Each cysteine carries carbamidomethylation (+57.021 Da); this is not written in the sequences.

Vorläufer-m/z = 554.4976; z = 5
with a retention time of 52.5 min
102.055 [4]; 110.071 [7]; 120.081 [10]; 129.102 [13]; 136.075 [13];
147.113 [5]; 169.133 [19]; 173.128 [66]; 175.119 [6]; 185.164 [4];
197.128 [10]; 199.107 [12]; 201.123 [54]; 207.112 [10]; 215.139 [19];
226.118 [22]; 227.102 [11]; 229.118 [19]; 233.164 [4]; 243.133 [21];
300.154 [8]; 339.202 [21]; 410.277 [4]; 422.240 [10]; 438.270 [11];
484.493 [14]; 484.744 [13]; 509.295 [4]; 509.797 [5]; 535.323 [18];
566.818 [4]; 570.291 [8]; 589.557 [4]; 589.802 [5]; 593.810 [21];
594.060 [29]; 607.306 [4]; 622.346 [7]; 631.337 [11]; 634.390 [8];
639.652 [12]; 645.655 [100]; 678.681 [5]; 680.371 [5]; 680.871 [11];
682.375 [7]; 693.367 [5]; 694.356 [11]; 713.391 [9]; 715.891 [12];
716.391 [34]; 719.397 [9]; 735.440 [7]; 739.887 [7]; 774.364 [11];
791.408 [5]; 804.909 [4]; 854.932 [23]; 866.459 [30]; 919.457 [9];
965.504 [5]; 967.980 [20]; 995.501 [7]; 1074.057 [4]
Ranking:
* SLPVPQLVPETEDEKKRFEEGKGR: highly likely, 90%
PTMs: none
Precursor mass error: +0.4 ppm
Fragment assignments: imm E (102.055); imm F (120.081); a2 (173.128); y1 (175.119); b2 (201.123); int. PQL (339.202); int. PVPQ (422.240); int. VPQL (438.270); int. PVPQL (535.323); y14^3+ (570.291); int. PVPQLV (634.390); y16^3+ (645.655); y17^3+ (678.681); y11^2+ (682.375); b7 (735.440); y12^2+ (739.887); y20^3+ (791.408); y14^2+ (854.932); y15^2+ (919.457); y16^2+ (967.980); y18^2+ (1074.057)

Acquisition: Source species: Homo sapiens. Sample details: material: ejaculated spermatozoa. The proteins underwent trypsin digestion. The fragmentation method was HCD.